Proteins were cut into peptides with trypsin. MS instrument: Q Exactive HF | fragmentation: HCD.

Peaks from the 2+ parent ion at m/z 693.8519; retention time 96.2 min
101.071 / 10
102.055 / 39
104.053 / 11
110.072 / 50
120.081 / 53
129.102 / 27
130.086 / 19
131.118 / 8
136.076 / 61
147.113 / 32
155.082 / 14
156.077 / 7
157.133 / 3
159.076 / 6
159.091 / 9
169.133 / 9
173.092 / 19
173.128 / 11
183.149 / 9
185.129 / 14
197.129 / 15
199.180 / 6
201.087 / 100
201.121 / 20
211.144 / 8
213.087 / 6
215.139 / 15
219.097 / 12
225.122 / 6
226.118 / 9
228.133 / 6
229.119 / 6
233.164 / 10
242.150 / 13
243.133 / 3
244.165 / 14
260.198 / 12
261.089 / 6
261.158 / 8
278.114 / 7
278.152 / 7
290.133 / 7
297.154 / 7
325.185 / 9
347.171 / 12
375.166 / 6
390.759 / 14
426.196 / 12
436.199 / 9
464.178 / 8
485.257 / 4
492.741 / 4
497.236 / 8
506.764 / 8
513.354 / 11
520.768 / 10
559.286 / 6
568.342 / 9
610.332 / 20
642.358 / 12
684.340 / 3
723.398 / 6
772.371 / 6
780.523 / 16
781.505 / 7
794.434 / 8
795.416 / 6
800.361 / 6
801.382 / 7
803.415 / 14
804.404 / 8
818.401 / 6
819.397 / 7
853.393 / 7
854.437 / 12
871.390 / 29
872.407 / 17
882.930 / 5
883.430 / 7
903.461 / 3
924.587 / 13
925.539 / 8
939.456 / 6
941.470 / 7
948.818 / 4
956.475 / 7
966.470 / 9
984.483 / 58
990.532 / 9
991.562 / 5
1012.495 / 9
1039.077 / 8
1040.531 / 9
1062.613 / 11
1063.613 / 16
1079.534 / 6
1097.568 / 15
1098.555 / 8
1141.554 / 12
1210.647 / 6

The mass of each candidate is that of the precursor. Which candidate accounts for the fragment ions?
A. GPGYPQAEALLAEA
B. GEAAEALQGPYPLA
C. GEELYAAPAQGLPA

Answer: A, GPGYPQAEALLAEA. b and y ions matched: 8 for A, 0 for B and 0 for C.

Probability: 0.99
Peak assignments: 219.10 -> y2+, 290.13 -> y3+, 155.08 -> b2+, 375.17 -> b4+, 800.36 -> b8+, 871.39 -> b9+, 984.48 -> b10+, 1097.57 -> b11+, 201.09 -> y2-H2O+, 853.39 -> b9-H2O+, 966.47 -> b10-H2O+, 1079.53 -> b11-H2O+, 347.17 -> a4+, 297.15 -> internal PQA, 426.20 -> internal PQAE, 497.24 -> internal PQAEA, 101.07 -> immonium Q, 102.06 -> immonium E, 136.08 -> immonium Y